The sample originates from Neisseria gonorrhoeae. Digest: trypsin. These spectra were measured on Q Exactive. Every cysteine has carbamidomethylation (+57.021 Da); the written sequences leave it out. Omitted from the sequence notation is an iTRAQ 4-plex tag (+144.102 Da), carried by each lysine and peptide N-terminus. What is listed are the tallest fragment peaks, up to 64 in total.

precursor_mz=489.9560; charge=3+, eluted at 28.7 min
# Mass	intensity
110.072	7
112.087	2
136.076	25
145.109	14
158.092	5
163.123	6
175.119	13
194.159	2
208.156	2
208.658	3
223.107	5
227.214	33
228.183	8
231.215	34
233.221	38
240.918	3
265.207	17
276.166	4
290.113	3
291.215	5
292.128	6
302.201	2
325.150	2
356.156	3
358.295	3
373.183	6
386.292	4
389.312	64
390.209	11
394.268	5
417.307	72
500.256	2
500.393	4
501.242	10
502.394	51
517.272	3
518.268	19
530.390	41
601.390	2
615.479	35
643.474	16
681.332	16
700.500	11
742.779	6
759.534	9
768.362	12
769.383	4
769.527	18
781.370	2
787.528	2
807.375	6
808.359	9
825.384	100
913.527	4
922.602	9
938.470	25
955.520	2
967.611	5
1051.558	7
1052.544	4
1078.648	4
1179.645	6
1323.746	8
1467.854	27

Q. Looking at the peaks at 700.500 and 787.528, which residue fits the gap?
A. The gap comes to 87.028. The residue that fits is serine (S), residue mass 87.032.

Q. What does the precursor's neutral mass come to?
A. 1466.846 Da, from (m/z − 1.00728) × 3.

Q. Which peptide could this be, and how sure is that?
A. KIIGSYQNTR
ID confidence: 0.99

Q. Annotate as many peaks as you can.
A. 825.384 = y_7 | 417.307 = b_1 | 389.312 = a_1 | 502.394 = a_2 | 530.390 = b_2 | 615.479 = a_3 | 1467.854 = precursor | 938.470 = y_8 | 136.076 = imm. Y | 518.268 = y_4 | 681.332 = y_5 | 643.474 = b_3 | 145.109 = intact tag | 175.119 = y_1 | 768.362 = y_6 | 390.209 = y_3 | 700.500 = b_4 | 501.242 = y_4-NH3 | 759.534 = a_5 | 808.359 = y_7-NH3 | 1051.558 = y_9 | 373.183 = y_3-NH3 | 292.128 = int YQ | 807.375 = y_7-H2O | 394.268 = b_5++ | 158.092 = y_1-NH3 | 276.166 = y_2 | 1078.648 = b_7 | 517.272 = y_9-H2O++ | 500.256 = y_4-H2O | 112.087 = imm. R-NH3 | 787.528 = b_5

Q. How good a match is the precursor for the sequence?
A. That is an error of +0.9 ppm, since the calculated m/z is 489.9556.